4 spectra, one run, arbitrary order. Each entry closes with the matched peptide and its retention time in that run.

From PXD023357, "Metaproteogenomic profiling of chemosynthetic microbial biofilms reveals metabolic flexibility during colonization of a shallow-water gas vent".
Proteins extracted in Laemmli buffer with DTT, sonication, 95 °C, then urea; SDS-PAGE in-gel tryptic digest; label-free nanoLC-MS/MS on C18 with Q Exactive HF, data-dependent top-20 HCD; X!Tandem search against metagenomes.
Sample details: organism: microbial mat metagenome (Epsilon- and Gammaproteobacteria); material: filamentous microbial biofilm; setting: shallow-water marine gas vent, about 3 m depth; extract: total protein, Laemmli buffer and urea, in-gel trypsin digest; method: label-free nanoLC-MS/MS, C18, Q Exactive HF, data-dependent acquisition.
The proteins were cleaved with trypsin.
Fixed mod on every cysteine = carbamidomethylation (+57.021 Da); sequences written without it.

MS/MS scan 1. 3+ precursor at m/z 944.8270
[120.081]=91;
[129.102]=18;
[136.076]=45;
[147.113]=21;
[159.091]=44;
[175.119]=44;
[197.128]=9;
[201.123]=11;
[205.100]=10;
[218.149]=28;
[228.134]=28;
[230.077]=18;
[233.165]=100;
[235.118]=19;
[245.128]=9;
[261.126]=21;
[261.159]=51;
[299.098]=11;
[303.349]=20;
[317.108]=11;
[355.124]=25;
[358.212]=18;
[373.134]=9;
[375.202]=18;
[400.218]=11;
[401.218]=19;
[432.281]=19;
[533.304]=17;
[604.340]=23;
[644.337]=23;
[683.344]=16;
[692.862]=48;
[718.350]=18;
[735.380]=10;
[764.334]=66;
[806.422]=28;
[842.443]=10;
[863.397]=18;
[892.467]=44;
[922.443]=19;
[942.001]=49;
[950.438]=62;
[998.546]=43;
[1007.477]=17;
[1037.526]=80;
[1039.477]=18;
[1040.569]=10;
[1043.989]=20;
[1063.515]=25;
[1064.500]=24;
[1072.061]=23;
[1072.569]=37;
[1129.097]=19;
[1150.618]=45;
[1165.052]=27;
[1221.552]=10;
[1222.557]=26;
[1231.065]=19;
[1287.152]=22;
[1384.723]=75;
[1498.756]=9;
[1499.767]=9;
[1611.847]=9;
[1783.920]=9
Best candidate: FLNDSLM[+15.9949]LVTALNPHIGYENAATIAK - near certain
Identified fragments:
m/z 147.113: y1
m/z 218.149: y2
m/z 432.281: y4
m/z 1037.526: y10
m/z 1150.618: y11
m/z 644.337: y12++
m/z 1384.723: y13
m/z 692.862: y13++
m/z 1498.756: y14
m/z 1611.847: y15
m/z 806.422: y15++
m/z 1783.920: y17
m/z 892.467: y17++
m/z 942.001: y18++
m/z 998.546: y19++
m/z 1072.061: y20++
m/z 261.159: b2
m/z 375.202: b3
m/z 129.102: y1-H2O
m/z 201.123: y2-NH3
m/z 400.218: y8-H2O++
m/z 233.165: a2
m/z 228.134: internal LN
m/z 230.077: internal ND
m/z 235.118: internal PH
m/z 261.126: internal LM[+15.9949]
m/z 299.098: internal NDS-H2O
m/z 317.108: internal NDS
m/z 120.081: imm. F
m/z 136.076: imm. Y
m/z 1072.569: y20++ iso1
m/z 1499.767: y14 iso1
Recorded at 140.7 min

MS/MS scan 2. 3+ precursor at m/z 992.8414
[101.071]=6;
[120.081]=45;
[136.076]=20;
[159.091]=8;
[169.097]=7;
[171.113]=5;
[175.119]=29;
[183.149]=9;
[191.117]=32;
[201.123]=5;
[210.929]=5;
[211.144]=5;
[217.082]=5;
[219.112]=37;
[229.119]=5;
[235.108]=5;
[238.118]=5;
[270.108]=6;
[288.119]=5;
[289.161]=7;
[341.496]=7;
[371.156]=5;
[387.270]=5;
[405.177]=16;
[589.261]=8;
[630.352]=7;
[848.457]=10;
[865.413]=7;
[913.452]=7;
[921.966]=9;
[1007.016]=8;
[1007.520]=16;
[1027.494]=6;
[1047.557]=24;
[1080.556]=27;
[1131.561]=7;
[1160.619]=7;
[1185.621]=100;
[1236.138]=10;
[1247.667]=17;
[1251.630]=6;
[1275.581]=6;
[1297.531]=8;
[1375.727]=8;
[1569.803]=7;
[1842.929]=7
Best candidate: AFADTTPIFGICLGHQSIAQAFGGEVIR - near certain
Identified fragments:
m/z 175.119: y1
m/z 387.270: y3
m/z 630.352: y6
m/z 848.457: y8
m/z 1047.557: y10
m/z 1160.619: y11
m/z 1247.667: y12
m/z 1375.727: y13
m/z 1569.803: y15
m/z 1842.929: y17
m/z 921.966: y17++
m/z 1007.016: y19++
m/z 1080.556: y20++
m/z 1185.621: y22++
m/z 1236.138: y23++
m/z 219.112: b2
m/z 405.177: b4
m/z 865.413: b16++
m/z 913.452: y17-NH3++
m/z 589.261: b6-H2O
m/z 191.117: a2
m/z 171.113: internal GI
m/z 183.149: internal PI-CO
m/z 201.123: internal SI
m/z 211.144: internal PI
m/z 217.082: internal DT
m/z 229.119: internal EV
m/z 270.108: internal ADT-H2O
m/z 288.119: internal ADT
m/z 101.071: imm. Q
m/z 120.081: imm. F
m/z 1007.520: y19++ iso1
Recorded at 146.5 min

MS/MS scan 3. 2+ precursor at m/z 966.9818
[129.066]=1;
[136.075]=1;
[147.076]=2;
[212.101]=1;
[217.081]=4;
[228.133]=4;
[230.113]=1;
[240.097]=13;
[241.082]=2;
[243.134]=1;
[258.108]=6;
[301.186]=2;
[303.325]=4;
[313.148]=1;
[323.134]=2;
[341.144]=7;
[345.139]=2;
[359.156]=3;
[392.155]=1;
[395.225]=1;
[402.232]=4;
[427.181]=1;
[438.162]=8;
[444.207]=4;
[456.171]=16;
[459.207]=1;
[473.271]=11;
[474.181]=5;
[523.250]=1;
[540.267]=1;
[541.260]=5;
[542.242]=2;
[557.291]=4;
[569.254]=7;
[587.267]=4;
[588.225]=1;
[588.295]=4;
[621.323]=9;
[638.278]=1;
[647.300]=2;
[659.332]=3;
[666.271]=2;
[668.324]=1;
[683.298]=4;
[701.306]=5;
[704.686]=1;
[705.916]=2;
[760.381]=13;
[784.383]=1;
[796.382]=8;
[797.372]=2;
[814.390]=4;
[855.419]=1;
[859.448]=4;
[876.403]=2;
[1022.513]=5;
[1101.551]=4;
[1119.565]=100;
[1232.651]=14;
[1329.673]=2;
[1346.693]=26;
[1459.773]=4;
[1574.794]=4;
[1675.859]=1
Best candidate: EQTDINLPYVTADATGPK - near certain
Identified fragments:
m/z 301.186: y3
m/z 402.232: y4
m/z 473.271: y5
m/z 588.295: y6
m/z 659.332: y7
m/z 760.381: y8
m/z 859.448: y9
m/z 1022.513: y10
m/z 1119.565: y11
m/z 1232.651: y12
m/z 1346.693: y13
m/z 1459.773: y14
m/z 1574.794: y15
m/z 1675.859: y16
m/z 258.108: b2
m/z 359.156: b3
m/z 474.181: b4
m/z 587.267: b5
m/z 701.306: b6
m/z 814.390: b7
m/z 1101.551: y11-H2O
m/z 1329.673: y13-NH3
m/z 240.097: b2-H2O
m/z 241.082: b2-NH3
m/z 341.144: b3-H2O
m/z 456.171: b4-H2O
m/z 569.254: b5-H2O
m/z 683.298: b6-H2O
m/z 796.382: b7-H2O
m/z 797.372: b7-NH3
m/z 230.113: a2
m/z 217.081: internal TD
m/z 228.133: internal IN
m/z 345.139: internal QTD
m/z 444.207: internal TDIN
m/z 647.300: internal PYVTAD
m/z 136.075: imm. Y
Recorded at 117.0 min

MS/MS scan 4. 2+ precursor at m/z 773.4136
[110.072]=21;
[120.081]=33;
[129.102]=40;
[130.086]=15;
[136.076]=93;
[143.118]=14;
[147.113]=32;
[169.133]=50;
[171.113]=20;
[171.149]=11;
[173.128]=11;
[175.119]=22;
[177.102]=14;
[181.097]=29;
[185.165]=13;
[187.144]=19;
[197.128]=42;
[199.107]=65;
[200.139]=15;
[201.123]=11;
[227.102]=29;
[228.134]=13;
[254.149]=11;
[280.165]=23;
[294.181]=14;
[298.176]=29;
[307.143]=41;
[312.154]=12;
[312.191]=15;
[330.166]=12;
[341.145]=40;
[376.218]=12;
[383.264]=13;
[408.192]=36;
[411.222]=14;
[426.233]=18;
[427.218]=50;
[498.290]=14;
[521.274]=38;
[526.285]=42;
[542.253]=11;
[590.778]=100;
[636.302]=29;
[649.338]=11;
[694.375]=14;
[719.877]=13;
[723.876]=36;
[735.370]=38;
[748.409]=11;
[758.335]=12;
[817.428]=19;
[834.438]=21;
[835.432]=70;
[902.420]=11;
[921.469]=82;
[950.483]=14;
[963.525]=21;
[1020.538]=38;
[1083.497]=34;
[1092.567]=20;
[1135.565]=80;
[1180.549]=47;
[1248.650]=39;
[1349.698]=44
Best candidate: VPTIDVSVVDLTCK - near certain
Identified fragments:
m/z 147.113: y1
m/z 307.143: y2
m/z 408.192: y3
m/z 521.274: y4
m/z 636.302: y5
m/z 735.370: y6
m/z 834.438: y7
m/z 921.469: y8
m/z 1020.538: y9
m/z 1135.565: y10
m/z 1248.650: y11
m/z 1349.698: y12
m/z 723.876: y13++
m/z 197.128: b2
m/z 298.176: b3
m/z 526.285: b5
m/z 129.102: y1-H2O
m/z 130.086: y1-NH3
m/z 280.165: b3-H2O
m/z 694.375: b7-H2O
m/z 169.133: a2
m/z 498.290: a5
m/z 171.113: internal PT-CO
m/z 181.097: internal PT-H2O
m/z 199.107: internal PT
m/z 294.181: internal PTI-H2O
m/z 312.154: internal TID-H2O
m/z 312.191: internal PTI
m/z 330.166: internal TID
m/z 427.218: internal PTID
Recorded at 129.3 min